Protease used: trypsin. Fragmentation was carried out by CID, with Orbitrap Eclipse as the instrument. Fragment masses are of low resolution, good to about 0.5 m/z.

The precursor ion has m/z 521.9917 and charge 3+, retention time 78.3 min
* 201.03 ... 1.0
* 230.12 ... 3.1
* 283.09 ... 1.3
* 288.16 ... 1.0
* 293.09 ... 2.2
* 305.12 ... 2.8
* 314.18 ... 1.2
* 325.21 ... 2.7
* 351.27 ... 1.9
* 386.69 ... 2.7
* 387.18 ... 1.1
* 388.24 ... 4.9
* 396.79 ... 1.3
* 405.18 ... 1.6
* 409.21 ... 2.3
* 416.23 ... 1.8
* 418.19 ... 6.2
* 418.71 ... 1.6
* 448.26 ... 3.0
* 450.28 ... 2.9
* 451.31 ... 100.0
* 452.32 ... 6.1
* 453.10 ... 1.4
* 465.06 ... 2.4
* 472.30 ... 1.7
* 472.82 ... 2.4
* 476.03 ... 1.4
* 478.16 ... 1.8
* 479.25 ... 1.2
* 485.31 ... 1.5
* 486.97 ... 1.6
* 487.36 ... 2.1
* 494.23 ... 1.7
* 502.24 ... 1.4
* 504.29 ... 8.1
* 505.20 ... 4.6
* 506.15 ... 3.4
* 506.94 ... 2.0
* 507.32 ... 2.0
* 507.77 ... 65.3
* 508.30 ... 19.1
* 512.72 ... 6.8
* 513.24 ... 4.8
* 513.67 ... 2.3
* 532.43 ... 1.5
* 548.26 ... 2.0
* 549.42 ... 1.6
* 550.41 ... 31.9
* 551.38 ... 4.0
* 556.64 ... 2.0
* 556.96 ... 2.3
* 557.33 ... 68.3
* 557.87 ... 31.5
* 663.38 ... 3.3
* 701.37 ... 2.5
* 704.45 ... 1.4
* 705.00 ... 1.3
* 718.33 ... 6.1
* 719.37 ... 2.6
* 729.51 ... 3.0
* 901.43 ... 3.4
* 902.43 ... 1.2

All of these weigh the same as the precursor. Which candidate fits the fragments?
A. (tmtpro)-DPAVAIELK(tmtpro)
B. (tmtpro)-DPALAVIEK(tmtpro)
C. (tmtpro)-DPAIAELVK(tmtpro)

Answer: C

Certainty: 0.99
Fragment ions: 451.31 is y1+, 550.41 is y2+, 663.38 is y3+, 701.37 is b4+, 386.69 is b5++, 901.43 is b6+, 507.77 is b7++, 557.33 is b8++, 452.32 is y1+ isotope, 551.38 is y2+ isotope, 902.43 is b6+ isotope